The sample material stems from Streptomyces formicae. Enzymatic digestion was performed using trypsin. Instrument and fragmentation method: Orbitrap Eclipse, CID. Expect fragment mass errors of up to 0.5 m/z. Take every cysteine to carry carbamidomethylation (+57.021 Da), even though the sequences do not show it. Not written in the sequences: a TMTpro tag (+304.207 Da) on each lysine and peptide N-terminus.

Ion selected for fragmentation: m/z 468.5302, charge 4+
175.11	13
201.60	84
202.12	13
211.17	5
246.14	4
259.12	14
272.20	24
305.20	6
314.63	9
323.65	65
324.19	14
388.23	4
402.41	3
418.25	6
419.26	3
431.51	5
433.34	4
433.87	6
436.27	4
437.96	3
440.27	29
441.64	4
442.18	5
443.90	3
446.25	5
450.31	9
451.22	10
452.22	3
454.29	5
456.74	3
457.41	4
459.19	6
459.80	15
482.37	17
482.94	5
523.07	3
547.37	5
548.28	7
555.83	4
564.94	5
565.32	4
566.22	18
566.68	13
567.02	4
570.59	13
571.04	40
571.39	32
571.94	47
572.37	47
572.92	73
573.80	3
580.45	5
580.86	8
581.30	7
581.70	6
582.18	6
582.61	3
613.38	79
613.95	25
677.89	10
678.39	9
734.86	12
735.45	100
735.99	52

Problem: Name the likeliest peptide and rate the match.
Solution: ILKFDEDARR
Confidence: 99%

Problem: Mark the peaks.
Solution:
175.11 → y1
201.60 → y3++
259.12 → y4++
314.63 → y5-H2O++
323.65 → y5++
418.25 → b1
482.37 → b3++
566.68 → b9+++
613.38 → b5++
677.89 → b6++
735.45 → b7++

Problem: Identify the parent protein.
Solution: Chaperonin GroEL (groEL, A0A291QDT9), residues 4 to 13; the same sequence is also encoded elsewhere (other genes: 1).

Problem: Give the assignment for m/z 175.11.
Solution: m/z 175.11, ion y1, the last residue (R), charge 1+.